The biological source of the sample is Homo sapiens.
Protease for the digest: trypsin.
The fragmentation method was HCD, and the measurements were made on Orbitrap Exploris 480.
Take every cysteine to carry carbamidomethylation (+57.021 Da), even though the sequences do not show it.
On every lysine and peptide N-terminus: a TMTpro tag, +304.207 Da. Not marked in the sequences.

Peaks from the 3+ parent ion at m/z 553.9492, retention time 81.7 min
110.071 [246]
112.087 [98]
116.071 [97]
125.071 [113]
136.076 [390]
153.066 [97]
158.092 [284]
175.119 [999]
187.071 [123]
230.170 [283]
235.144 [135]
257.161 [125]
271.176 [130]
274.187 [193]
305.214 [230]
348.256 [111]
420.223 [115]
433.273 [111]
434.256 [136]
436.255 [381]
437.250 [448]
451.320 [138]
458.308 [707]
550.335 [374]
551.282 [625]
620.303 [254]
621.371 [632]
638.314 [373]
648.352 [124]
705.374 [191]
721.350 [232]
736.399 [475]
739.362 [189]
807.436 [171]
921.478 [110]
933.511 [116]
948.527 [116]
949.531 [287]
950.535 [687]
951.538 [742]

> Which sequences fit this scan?
MDSTNADALYVR 99%

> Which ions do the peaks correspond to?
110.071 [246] [unknown]
112.087 [98] [immonium R-NH3]
116.071 [97] [unknown]
125.071 [113] [unknown]
136.076 [390] [immonium Y]
153.066 [97] [unknown]
158.092 [284] [y1-NH3]
175.119 [999] [y1]
187.071 [123] [AD internal]
230.170 [283] [unknown]
235.144 [135] [unknown]
257.161 [125] [y2-NH3]
271.176 [130] [unknown]
274.187 [193] [y2]
305.214 [230] [cleaved tag]
348.256 [111] [unknown]
420.223 [115] [y3-NH3]
433.273 [111] [unknown]
434.256 [136] [unknown]
436.255 [381] [b1]
437.250 [448] [y3]
451.320 [138] [unknown]
458.308 [707] [unknown]
550.335 [374] [y4]
551.282 [625] [b2]
620.303 [254] [b3-H2O]
621.371 [632] [y5]
638.314 [373] [b3]
648.352 [124] [unknown]
705.374 [191] [unknown]
721.350 [232] [b4-H2O]
736.399 [475] [y6]
739.362 [189] [b4]
807.436 [171] [y7]
921.478 [110] [y8]
933.511 [116] [unknown]
948.527 [116] [unknown]
949.531 [287] [unknown]
950.535 [687] [unknown]
951.538 [742] [unknown]